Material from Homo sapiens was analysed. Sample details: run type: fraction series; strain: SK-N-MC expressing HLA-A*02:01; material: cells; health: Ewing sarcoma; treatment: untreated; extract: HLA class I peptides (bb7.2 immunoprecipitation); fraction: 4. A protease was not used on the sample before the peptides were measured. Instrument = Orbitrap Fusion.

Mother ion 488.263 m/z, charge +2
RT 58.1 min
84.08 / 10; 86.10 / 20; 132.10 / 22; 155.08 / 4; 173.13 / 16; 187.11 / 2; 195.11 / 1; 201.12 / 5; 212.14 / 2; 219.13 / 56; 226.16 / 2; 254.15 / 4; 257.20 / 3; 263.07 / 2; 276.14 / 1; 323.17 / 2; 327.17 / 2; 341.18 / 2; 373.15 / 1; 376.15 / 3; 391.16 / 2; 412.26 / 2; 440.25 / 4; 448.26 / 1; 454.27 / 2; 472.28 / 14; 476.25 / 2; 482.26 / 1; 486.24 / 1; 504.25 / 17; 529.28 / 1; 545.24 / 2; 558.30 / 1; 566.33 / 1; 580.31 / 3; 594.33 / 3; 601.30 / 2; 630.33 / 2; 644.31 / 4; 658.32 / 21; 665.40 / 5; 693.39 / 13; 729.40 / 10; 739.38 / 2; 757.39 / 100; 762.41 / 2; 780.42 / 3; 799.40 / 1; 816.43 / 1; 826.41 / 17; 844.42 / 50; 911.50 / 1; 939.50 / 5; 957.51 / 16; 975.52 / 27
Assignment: KM[+15.9949]DLPGVSI
Certainty: 99%
Modified residues: oxidation on M2
Monoisotopic mass: 974.5107 Da
Cleavages seen: 7 of 8
Protein: pre-rRNA 2'-O-ribose RNA methyltransferase FTSJ3 (FTSJ3, Q8IY81)
Position in protein: 404-412
Organism: Homo sapiens
Precursor neutral mass: 974.511 Da
Identified fragments:
84.08 / 10 (Imm-K-NH3); 86.10 / 20 (Imm-L/I); 132.10 / 22 (y1); 155.08 / 4 (PG internal); 173.13 / 16 (unknown); 187.11 / 2 (VS internal); 195.11 / 1 (unknown); 201.12 / 5 (y2-H2O); 212.14 / 2 (b2-CH4SO); 219.13 / 56 (y2); 226.16 / 2 (unknown); 254.15 / 4 (PGV internal); 257.20 / 3 (unknown); 263.07 / 2 (M[+15.9949]D internal); 276.14 / 1 (b2); 323.17 / 2 (unknown); 327.17 / 2 (b3-CH4SO); 341.18 / 2 (PGVS internal); 373.15 / 1 (b3-H2O); 376.15 / 3 (M[+15.9949]DL internal); 391.16 / 2 (b3); 412.26 / 2 (unknown); 440.25 / 4 (b4-CH4SO); 448.26 / 1 (unknown); 454.27 / 2 (y5-H2O); 472.28 / 14 (y5); 476.25 / 2 (a4); 482.26 / 1 (unknown); 486.24 / 1 (b4-H2O); 504.25 / 17 (b4); 529.28 / 1 (unknown); 545.24 / 2 (unknown); 558.30 / 1 (unknown); 566.33 / 1 (unknown); 580.31 / 3 (unknown); 594.33 / 3 (b6-CH4SO); 601.30 / 2 (b5); 630.33 / 2 (a6); 644.31 / 4 (unknown); 658.32 / 21 (b6); 665.40 / 5 (unknown); 693.39 / 13 (b7-CH4SO); 729.40 / 10 (a7); 739.38 / 2 (b7-H2O); 757.39 / 100 (b7); 762.41 / 2 (unknown); 780.42 / 3 (b8-CH4SO); 799.40 / 1 (unknown); 816.43 / 1 (a8); 826.41 / 17 (b8-H2O); 844.42 / 50 (b8); 911.50 / 1 (unknown); 939.50 / 5 (unknown); 957.51 / 16 (unknown); 975.52 / 27 (precursor)